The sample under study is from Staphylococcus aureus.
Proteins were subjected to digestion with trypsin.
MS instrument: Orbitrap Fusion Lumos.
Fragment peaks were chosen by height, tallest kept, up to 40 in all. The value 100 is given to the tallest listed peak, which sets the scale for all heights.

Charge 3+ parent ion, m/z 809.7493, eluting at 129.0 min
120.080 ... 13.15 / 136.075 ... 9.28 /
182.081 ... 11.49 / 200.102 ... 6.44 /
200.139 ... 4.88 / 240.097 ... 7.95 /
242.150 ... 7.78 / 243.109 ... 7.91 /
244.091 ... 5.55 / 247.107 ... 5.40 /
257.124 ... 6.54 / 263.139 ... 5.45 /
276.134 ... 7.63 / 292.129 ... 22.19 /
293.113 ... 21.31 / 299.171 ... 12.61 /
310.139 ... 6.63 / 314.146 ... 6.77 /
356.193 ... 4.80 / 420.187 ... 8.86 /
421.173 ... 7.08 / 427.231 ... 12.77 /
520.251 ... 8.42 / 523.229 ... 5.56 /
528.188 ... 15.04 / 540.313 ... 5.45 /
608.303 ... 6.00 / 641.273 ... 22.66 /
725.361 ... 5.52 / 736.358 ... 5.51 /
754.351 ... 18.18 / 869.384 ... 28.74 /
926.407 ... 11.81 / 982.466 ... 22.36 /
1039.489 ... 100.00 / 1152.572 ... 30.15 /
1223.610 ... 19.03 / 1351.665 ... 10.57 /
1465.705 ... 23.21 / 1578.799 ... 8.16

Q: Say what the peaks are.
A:
  136.075 immonium Y
  182.081 y1
  200.102 AQ internal
  242.150 IQ internal
  243.109 QN internal
  257.124 QQ internal
  292.129 y2-H2O
  293.113 y2-NH3
  299.171 IQG internal
  310.139 y2
  314.146 AQN internal
  356.193 QNI internal
  420.187 y3-H2O
  421.173 y3-NH3
  427.231 IAQN internal
  520.251 b9^2
  528.188 b4
  608.303 y5
  641.273 b5
  736.358 y6
  754.351 b6
  869.384 b7
  982.466 b8
  1039.489 b9
  1152.572 b10
  1223.610 b11
  1351.665 b12
  1465.705 b13
  1578.799 b14

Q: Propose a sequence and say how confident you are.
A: TC(cam)HEILDLGIAQNIIQGLQQY
Match probability: 0.99
Other possibilities: -